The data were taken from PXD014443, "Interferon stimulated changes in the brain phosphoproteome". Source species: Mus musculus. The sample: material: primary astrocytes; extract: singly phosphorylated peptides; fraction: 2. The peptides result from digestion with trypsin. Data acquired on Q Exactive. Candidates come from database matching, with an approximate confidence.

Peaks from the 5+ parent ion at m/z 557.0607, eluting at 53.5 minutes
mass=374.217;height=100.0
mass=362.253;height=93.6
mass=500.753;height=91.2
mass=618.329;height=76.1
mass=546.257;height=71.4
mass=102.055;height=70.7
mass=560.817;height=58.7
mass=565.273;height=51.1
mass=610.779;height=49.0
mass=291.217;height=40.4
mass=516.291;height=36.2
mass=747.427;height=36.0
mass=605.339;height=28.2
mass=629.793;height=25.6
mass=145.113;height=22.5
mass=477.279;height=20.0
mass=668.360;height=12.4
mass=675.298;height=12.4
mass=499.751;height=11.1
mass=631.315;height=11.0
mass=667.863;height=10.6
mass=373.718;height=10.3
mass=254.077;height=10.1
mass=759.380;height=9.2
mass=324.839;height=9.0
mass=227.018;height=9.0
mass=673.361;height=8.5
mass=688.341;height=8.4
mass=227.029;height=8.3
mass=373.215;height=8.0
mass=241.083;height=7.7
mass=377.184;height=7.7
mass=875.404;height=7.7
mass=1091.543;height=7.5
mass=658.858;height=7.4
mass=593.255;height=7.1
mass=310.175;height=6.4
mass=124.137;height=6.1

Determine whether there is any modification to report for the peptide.
Yes. Reportable: an iTRAQ 4-plex tag on the N-terminus, an iTRAQ 4-plex tag on K1, carbamidomethylation on C6, phosphorylation on S7, an iTRAQ 4-plex tag on K14 and an iTRAQ 4-plex tag on K21.

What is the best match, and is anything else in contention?
(+144.10)-K(+144.10)GTGDC(+57.02)S(+79.97)DEEVDGK(+144.10)ADGADAK(+144.10), 99%

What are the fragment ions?
b5(2+) 374.22 | y2 362.25 | y10(2+) 618.33 | b8-H3PO4(2+) 546.26 | imm(E) 102.06 | y9(2+) 560.82 | b9-H3PO4(2+) 610.78 | y1 291.22 | int DGK(+144.10)A 516.29 | b5 747.43 | y5 605.34 | y3 477.28 | y11(2+) M+1 668.36 | b10-H3PO4(2+) 675.30 | y11(2+) 667.86 | y11-H2O(2+) 658.86

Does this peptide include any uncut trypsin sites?
No cut occurred after K1 and K14, so the count is 2.